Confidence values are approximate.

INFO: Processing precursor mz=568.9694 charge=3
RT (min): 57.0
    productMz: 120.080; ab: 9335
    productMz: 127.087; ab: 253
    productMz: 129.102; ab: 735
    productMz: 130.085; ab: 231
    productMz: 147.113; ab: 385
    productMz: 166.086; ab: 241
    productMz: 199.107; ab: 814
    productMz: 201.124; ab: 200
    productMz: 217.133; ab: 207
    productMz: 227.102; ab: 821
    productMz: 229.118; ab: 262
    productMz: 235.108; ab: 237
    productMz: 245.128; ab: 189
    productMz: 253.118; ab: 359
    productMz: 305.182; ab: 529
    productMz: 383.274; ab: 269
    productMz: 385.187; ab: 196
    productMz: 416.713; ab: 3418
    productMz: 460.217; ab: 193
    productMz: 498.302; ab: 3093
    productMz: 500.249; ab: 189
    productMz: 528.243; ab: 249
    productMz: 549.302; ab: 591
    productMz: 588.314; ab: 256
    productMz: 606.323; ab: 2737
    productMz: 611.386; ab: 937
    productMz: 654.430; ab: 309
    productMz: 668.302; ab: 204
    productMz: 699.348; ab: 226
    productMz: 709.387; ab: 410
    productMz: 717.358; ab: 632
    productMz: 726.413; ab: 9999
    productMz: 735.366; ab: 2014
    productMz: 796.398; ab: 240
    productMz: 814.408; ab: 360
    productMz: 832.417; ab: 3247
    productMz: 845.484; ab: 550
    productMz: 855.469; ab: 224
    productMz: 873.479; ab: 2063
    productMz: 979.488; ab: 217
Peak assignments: 120.080 (immonium F) | 127.087 (b2-NH3++) | 129.102 (y1-H2O+) | 130.085 (y1-NH3+) | 147.113 (y1+) | 199.107 (internal PE-CO) | 201.124 (internal LD-CO) | 217.133 (internal FP-CO) | 227.102 (internal PE) | 229.118 (internal LD) | 245.128 (internal FP) | 305.182 (y3+) | 383.274 (b3+) | 416.713 (y8++) | 498.302 (b4+) | 528.243 (internal PEGPF) | 549.302 (y5+) | 588.314 (y6-H2O+) | 606.323 (y6+) | 611.386 (b5+) | 709.387 (b6-NH3+) | 717.358 (y7-H2O+) | 726.413 (b6+) | 735.366 (y7+) | 814.408 (y8-H2O+) | 832.417 (y8+) | 845.484 (a7+) | 855.469 (b7-H2O+) | 873.479 (b7+) | 979.488 (y9+)
Best candidate: RLLDIDFPEGPFGTK
How sure: 99%
Close rivals: none close
Modified residues: none
Calculated monoisotopic mass: 1703.8883 Da
Explained intensity: 95%
Backbone bonds with an ion: 10 of 14
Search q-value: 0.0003

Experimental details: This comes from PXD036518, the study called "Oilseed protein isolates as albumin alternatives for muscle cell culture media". The sample: organism: Brassica napus; material: rapeseed protein isolate; extract: alkaline extraction, acid precipitation, soluble at pH 7.2, ultrafiltration 3 kDa. Proteins were subjected to digestion with trypsin. Tandem mass spectra were obtained on Orbitrap Exploris 480 by means of HCD fragmentation.